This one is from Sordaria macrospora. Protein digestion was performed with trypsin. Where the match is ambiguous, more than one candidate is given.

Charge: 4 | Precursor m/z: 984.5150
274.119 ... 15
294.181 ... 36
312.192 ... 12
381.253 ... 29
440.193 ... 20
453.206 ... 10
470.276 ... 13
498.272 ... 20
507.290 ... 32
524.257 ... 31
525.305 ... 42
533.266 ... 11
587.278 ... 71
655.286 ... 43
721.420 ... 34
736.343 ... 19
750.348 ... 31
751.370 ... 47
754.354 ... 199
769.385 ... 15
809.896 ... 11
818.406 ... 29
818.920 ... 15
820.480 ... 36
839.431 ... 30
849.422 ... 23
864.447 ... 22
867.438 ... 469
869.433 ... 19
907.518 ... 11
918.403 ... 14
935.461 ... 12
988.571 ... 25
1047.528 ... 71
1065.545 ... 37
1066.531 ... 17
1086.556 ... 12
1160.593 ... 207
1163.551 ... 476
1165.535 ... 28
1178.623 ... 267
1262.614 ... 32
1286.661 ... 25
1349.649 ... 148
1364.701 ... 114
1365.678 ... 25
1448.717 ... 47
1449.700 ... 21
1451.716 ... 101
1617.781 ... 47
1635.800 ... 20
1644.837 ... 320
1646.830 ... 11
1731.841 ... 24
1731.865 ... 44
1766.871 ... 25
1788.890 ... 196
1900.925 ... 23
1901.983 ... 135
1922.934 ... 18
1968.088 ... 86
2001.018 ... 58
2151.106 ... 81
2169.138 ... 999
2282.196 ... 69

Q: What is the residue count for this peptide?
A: 37 amino acid residues.

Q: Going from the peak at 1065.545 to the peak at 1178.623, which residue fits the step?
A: Difference 113.078, in line with leucine or isoleucine (L/I) (residue mass 113.084).

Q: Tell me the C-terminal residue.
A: Arginine, R.

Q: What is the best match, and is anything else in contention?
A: HSLDAMVLPTLWSTTLPAVLGSPVVSVPMGKYPEDAR
Assignment confidence: high

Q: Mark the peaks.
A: 274.119 (internal-WS), 294.181 (internal-LPT-H2O), 312.192 (internal-LPT), 453.206 (b4), 498.272 (internal-PTLW), 525.305 (internal-PAVLGS), 533.266 (b10^2+), 587.278 (y5), 655.286 (b6), 736.343 (b7-H2O), 750.348 (y6), 754.354 (b7), 818.406 (b15-H2O^2+), 849.422 (b8-H2O), 867.438 (b8), 935.461 (y8), 1047.528 (b10-H2O), 1065.545 (b10), 1163.551 (y10), 1178.623 (b11), 1262.614 (y11), 1349.649 (y12), 1364.701 (b12), 1448.717 (y13), 1635.800 (b15-H2O), 1644.837 (y15), 1731.865 (y16), 1788.890 (y17), 1901.983 (y18), 2151.106 (y21-H2O), 2169.138 (y21), 2282.196 (y22)

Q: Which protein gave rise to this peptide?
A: Amidase domain-containing protein (SMACR_00502, A0A8S9A442), residues 459 to 495.